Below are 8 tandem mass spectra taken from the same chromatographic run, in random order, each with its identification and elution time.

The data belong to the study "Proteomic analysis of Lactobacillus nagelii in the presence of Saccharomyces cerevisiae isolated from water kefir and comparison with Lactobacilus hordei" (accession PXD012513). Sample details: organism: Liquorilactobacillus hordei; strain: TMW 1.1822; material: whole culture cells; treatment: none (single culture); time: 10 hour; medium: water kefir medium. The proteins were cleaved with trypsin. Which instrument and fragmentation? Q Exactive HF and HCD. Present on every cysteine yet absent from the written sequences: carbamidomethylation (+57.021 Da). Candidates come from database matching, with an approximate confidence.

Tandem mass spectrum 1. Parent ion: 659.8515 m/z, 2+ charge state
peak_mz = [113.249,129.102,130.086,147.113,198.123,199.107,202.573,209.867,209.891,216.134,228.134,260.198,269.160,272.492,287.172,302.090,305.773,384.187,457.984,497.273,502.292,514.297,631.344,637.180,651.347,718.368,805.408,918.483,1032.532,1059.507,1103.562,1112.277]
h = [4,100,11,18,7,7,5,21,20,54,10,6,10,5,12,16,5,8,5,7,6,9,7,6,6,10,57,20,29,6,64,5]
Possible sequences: {"SKANLSSENQIK": "99%"}
Fragment ions: {"y1-H2O": 129.102, "y10": 1103.562, "y7": 805.408, "b2": 216.134, "y9": 1032.532, "y8": 918.483, "y1": 147.113, "b3": 287.172, "y1-NH3": 130.086, "y6": 718.368, "NL internal": 228.134, "b3-H2O": 269.160, "b5": 514.297, "b4-NH3": 384.187, "b2-NH3": 199.107, "y5": 631.344, "b2-H2O": 198.123, "b5-NH3": 497.273, "y2": 260.198, "y4": 502.292, "parent-NH3 2+": 651.347, "b10": 1059.507}
RT (min): 26.7

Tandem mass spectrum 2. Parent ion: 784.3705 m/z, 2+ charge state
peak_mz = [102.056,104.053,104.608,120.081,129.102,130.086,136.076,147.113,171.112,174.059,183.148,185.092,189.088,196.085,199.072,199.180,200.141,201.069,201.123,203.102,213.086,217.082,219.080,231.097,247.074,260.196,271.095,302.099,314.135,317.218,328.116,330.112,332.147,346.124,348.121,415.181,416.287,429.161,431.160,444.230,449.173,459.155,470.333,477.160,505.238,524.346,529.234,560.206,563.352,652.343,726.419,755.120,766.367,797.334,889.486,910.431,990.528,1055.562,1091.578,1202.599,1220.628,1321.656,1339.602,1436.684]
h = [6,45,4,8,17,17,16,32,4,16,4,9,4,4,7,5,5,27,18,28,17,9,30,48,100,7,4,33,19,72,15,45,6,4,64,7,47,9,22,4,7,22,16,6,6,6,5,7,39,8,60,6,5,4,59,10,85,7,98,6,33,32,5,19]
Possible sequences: {"MDTETTYYFVGIK": "99%"}
Fragment ions: {"b2": 247.074, "y9": 1091.578, "y8": 990.528, "y3": 317.218, "b3": 348.121, "y6": 726.419, "y7": 889.486, "TE internal": 231.097, "y4": 416.287, "imm. M": 104.053, "b3-H2O": 330.112, "y5": 563.352, "y10": 1220.628, "y1": 147.113, "y11": 1321.656, "a2": 219.080, "TT internal": 203.102, "b4-H2O": 459.155, "TET-H2O internal": 314.135, "y12": 1436.684, "y1-H2O": 129.102, "y1-NH3": 130.086, "TE-H2O internal": 213.086, "imm. Y": 136.076, "DTE-H2O internal": 328.116, "DT internal": 217.082, "TT-H2O internal": 185.092, "y11-H2O 2+": 652.343, "imm. F": 120.081, "b5-H2O": 560.206, "y2": 260.196, "DT-H2O internal": 199.072, "y10-H2O": 1202.599, "imm. E": 102.056, "TET internal": 332.147, "b4": 477.160, "DT-CO internal": 189.088, "GI internal": 171.112, "DTE internal": 346.124}
RT (min): 87.3

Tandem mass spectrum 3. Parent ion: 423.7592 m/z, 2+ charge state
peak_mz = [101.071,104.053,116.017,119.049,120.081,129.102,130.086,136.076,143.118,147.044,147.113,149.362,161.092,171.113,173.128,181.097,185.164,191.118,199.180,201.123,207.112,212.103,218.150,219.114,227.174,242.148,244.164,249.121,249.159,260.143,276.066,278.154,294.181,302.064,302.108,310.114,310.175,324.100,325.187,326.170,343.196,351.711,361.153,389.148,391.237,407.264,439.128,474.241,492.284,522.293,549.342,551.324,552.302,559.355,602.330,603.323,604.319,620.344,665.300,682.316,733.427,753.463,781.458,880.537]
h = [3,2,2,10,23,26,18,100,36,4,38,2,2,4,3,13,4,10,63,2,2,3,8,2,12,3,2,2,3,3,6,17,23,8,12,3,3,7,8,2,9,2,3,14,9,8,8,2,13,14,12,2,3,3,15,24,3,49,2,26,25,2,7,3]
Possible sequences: {"LLQTIMK": "99%"}
Fragment ions: {"a2": 199.180, "y5": 620.344, "y1": 147.113, "y1-H2O": 129.102, "y6": 733.427, "y5-NH3": 603.323, "y1-NH3": 130.086, "y2": 278.154, "y5-H2O": 602.330, "y4": 492.284, "b2": 227.174, "y3": 391.237, "LQT internal": 343.196, "LQT-H2O internal": 325.187, "imm. Q": 101.071, "y2-H2O": 260.143, "imm. M": 104.053, "QTIM internal": 474.241}
RT (min): 59.8

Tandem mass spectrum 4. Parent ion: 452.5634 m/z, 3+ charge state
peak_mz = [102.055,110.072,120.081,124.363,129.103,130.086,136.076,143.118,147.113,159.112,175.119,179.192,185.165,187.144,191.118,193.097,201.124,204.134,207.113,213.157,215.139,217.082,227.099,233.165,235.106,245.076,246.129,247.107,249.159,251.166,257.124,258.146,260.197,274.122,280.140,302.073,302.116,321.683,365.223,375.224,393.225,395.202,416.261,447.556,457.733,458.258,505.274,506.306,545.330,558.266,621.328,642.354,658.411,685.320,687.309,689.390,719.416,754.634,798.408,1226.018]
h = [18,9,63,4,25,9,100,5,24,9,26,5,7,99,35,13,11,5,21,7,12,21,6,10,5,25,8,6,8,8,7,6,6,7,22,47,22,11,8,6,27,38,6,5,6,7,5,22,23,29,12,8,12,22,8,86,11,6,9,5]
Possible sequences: {"AAHLIYEYGYR": "99%"}
Fragment ions: {"imm. Y": 136.076, "y3": 395.202, "y4": 558.266, "b4": 393.225, "y1": 175.119, "b3": 280.140, "b5": 506.306, "imm. E": 102.055, "b7": 798.408, "imm. H": 110.072, "y5": 687.309}
RT (min): 59.5

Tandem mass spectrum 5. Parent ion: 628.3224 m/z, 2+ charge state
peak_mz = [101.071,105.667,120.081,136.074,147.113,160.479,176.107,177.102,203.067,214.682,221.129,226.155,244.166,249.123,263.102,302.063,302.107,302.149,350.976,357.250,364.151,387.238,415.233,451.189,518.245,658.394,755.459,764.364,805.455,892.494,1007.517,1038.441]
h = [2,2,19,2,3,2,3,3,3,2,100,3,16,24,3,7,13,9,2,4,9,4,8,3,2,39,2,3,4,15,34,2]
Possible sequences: {"TFDSFPGFLPK": "99%"}
Fragment ions: {"a2": 221.129, "y6": 658.394, "y9": 1007.517, "b2": 249.123, "imm. F": 120.081, "y2": 244.166, "y8": 892.494, "FPG internal": 302.149, "b3": 364.151, "PGFL internal": 415.233, "y3": 357.250, "y7": 805.455, "DS internal": 203.067, "FD internal": 263.102, "y2-H2O": 226.155, "b4": 451.189, "y1": 147.113}
RT (min): 97.6

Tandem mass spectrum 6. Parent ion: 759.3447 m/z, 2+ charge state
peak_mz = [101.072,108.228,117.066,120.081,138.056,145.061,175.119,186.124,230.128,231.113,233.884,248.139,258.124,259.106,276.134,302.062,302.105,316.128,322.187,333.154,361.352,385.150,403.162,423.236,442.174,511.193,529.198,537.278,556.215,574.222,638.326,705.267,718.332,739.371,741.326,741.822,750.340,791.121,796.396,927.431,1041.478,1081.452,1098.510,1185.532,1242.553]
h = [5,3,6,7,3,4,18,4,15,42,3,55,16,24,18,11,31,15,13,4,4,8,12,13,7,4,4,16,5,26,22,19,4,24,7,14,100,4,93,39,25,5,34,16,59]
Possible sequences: {"QFGSGNMGTTNTFR": "99%"}
Fragment ions: {"parent-H2O 2+": 750.340, "y7": 796.396, "y12": 1242.553, "a2": 248.139, "y8": 927.431, "b6-NH3": 574.222, "y9": 1041.478, "b2-NH3": 259.106, "y6": 739.371, "y5": 638.326, "b7-NH3": 705.267, "y1": 175.119, "b2": 276.134, "y11": 1185.532, "b2-H2O": 258.124, "y4": 537.278, "b3-NH3": 316.128, "y3": 423.236, "y2": 322.187, "b4-NH3": 403.162, "imm. F": 120.081, "GS-CO internal": 117.066, "a1": 101.072, "GS internal": 145.061, "b3": 333.154}
RT (min): 57.8

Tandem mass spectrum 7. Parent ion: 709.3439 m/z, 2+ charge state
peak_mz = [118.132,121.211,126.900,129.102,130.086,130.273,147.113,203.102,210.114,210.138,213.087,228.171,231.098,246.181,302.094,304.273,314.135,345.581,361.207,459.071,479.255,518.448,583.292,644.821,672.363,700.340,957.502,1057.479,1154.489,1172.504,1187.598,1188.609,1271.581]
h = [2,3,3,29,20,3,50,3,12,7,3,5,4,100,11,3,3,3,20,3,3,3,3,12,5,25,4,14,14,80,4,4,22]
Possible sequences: {"ETTEERPVDDVK": "99%"}
Fragment ions: {"y2": 246.181, "b10": 1172.504, "y1": 147.113, "y1-H2O": 129.102, "parent-H2O 2+": 700.340, "b11": 1271.581, "y3": 361.207, "y1-NH3": 130.086, "b10-H2O": 1154.489, "b9": 1057.479, "y11 2+": 644.821, "y2-H2O": 228.171, "y6": 672.363, "b2": 231.098, "y10 iso1": 1188.609, "y8": 957.502, "y10": 1187.598, "a2": 203.102, "b3-H2O": 314.135, "b2-H2O": 213.087, "y8 2+": 479.255}
RT (min): 29.0

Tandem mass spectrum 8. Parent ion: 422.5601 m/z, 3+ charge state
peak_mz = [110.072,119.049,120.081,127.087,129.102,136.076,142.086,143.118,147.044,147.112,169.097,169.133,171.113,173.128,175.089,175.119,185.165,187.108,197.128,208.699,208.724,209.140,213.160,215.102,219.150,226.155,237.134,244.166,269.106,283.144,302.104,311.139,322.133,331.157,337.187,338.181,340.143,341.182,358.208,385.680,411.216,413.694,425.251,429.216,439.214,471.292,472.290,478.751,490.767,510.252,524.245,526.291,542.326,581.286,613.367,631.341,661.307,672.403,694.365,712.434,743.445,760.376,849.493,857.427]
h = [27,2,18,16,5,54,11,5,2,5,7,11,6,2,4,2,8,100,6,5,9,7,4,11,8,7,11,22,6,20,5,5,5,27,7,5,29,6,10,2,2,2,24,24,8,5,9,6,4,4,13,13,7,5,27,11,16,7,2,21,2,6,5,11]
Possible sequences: {"DVAMHVAAINPK": "99%"}
Fragment ions: {"a2": 187.108, "AMH internal": 340.143, "y6": 613.367, "imm. H": 110.072, "y8 2+": 425.251, "y2": 244.166, "y7": 712.434, "y10 2+": 526.291, "b2": 215.102, "y3": 358.208, "VAMH internal": 439.214, "y2-H2O": 226.155, "y5": 542.326, "y3-NH3": 341.182, "y1": 147.112, "y8": 849.493, "y1-H2O": 129.102, "y4": 471.292, "y9 2+": 490.767}
Another precursor seems to contribute: YFVPVHGEYR (3+, m/z 422.88): y1 175.119, b2 311.139, y2 338.181, y4 524.245, y5 661.307, y6 760.376, y7 857.427
RT (min): 54.5